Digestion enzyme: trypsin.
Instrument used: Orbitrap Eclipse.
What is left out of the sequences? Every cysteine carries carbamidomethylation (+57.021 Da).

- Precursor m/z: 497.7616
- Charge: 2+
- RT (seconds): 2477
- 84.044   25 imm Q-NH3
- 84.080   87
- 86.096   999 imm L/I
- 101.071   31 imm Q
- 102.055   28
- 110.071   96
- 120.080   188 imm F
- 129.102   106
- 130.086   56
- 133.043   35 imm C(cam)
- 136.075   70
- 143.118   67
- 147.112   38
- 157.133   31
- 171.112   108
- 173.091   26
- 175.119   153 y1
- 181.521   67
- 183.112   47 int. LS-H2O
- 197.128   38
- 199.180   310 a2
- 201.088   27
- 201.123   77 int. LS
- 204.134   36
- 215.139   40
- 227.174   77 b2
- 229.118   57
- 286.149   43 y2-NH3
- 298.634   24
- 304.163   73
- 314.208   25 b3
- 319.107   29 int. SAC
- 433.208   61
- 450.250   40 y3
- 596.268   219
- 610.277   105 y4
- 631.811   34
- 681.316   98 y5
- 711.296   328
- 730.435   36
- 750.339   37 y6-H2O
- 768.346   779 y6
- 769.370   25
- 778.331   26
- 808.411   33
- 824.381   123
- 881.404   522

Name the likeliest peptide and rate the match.
* LLSACFQR (0.99)

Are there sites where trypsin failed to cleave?
Count: 0.